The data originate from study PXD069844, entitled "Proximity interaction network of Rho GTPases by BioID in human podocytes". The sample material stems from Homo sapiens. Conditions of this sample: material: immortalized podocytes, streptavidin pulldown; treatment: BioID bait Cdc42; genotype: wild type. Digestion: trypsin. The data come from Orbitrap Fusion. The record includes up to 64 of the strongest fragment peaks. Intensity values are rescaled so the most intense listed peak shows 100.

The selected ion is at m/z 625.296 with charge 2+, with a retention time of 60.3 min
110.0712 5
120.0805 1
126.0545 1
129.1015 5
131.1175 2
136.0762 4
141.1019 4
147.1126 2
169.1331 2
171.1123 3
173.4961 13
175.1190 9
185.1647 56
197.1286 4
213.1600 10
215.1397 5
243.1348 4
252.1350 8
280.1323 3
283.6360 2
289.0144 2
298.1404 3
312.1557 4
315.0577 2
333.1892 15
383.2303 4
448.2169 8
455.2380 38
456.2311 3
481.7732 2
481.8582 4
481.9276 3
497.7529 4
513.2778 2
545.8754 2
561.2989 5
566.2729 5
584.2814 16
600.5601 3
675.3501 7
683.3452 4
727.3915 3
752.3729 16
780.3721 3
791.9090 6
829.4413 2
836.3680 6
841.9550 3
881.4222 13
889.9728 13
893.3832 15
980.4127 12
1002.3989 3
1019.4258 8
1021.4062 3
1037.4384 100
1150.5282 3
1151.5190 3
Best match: VIGSGC(cm)NLDSAR, probability 0.99
Explained intensity: 52%; Bonds covered: 10 of 11; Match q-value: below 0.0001; Residues whose order the peaks leave open: S10-A11
Fragment ions:
y10 1037.44
a2 185.16
y8 893.38
y3 333.19
y9 980.41
b2 213.16
y1 175.12
y10-H2O 1019.43
y4 448.22
y6 675.35
y7 836.37
y5 561.30
internal-IG 171.11
y11 1150.53